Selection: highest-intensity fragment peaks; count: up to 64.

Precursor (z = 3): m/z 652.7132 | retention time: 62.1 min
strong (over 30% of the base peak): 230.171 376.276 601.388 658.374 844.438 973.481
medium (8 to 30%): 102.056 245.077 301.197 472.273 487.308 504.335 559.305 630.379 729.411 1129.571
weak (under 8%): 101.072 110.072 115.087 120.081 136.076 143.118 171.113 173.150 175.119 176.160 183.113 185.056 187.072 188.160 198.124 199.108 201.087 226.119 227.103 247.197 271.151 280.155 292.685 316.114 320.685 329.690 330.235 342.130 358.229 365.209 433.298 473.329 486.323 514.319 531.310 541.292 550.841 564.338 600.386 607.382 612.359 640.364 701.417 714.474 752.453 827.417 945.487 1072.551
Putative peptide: (+229.16)-QNSVADEVGLLPQK(+229.16), probability 99%
Mods: a TMT 6/10/11-plex tag on the N-terminus and a TMT 6/10/11-plex tag on K14
Molecular formula: C80[13C]8H148N20[15N]2O27
Precursor mass error: +4.3 ppm
Protein match: SUN domain-containing protein 2 (Sun2, Q8BJS4)
Taxon: Mus musculus
Order not shown by the fragments: none
Peak identities:
ion	m/z
y1	376.276
y2	504.335
y3	601.388
y3^2+	301.197
y4	714.474
b1	358.229
b2	472.273
b3	559.305
b4	658.374
b5	729.411
b6	844.438
b7	973.481
b8	1072.551
b9	1129.571
y2-18	486.323
y2-17	487.308
y3-17^2+	292.685
b3-18	541.292
b4-18	640.364
b6-17	827.417
a1	330.235
a3	531.310
a4	630.379
a5	701.417
a7	945.487
internal VA-28	143.118
internal VA	171.113
internal AD	187.072
internal PQ-28	198.124
internal PQ	226.119
internal DE	245.077
internal ADE	316.114
immonium Q	101.072
immonium E	102.056
intact tag	230.171

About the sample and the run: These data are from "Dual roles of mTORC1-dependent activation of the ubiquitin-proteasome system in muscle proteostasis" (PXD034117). Species sampled: Mus musculus. Experimental condition: material: skeletal muscle. The enzyme used for digestion was trypsin. Analysis was carried out on Q Exactive HF.